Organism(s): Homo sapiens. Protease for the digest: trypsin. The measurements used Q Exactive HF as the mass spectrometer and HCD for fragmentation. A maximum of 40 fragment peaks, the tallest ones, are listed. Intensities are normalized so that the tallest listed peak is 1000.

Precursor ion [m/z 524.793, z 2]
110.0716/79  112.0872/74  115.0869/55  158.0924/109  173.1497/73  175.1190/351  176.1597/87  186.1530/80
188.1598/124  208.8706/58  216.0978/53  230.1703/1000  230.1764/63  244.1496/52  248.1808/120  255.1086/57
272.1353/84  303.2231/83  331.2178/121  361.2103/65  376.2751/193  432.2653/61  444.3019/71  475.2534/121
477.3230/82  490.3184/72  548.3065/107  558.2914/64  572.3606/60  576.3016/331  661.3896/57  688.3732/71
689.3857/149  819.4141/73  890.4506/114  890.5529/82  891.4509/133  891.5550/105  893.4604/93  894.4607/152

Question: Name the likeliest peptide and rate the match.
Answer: [+229.1629]-MNTLANR, probability 0.98

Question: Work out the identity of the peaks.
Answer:
112.0872: Imm-R-NH3
158.0924: y1-NH3
175.1190: y1
230.1703: whole tag
272.1353: y2-NH3
361.2103: b1
475.2534: b2
548.3065: a3
558.2914: b3-H2O
576.3016: b3
661.3896: a4
688.3732: y6
689.3857: b4